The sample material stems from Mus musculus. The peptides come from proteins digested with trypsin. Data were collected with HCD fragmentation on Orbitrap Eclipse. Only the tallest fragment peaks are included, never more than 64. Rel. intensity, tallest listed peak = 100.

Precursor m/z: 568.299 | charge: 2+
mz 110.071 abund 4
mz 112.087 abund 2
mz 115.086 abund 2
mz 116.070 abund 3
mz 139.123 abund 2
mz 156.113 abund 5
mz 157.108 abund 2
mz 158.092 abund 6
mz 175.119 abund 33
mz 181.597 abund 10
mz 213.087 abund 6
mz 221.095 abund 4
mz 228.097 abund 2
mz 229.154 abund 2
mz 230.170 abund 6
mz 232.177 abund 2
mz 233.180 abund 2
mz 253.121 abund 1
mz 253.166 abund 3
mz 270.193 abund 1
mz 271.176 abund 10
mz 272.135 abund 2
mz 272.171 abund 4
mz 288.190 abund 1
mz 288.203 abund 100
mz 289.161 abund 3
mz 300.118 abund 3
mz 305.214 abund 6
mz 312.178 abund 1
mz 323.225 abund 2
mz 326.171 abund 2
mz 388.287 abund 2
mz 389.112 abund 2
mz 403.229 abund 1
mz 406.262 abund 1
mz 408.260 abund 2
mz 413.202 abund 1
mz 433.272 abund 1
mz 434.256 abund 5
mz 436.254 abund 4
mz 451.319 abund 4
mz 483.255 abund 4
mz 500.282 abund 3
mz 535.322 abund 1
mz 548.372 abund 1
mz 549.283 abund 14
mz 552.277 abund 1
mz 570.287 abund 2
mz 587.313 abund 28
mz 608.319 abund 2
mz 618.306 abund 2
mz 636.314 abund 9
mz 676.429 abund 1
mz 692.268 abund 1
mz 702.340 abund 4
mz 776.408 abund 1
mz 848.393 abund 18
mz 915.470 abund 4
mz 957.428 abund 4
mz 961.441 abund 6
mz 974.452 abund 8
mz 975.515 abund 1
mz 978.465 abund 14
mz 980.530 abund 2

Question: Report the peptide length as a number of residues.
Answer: A total of 7 residues.

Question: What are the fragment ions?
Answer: y2 (288.203); y1 (175.119); y5 (587.313); b5 (848.393); b2 (549.283); y2-NH3 (271.176); b3 (636.314); y1-NH3 (158.092); intact tag (305.214); int(PN(deam)) (213.087); b1 (434.256); y6 (702.340); y4-NH3 (483.255); y4 (500.282); int(DSP) (300.118); imm(R-NH3) (112.087); y5-NH3 (570.287); a3 (608.319); y1-H2O (157.108); int(PN(deam)L) (326.171); b3-H2O (618.306); y2-H2O (270.193); y3 (403.229); a1 (406.262); int(SPN(deam)L) (413.202)

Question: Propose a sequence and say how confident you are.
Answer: (tmtpro)-EDSPN(deam)LR
P(correct): 99%

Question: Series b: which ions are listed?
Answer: b1, b2, b3 and b5.

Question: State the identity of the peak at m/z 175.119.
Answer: The identity of the m/z 175.119 peak is y1: the last residue (R), charge 1+.

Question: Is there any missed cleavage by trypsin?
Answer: Missed cleavages: none.

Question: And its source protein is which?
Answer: Glutathione S-transferase omega-1 (Gsto1, O09131), residues 137 to 143.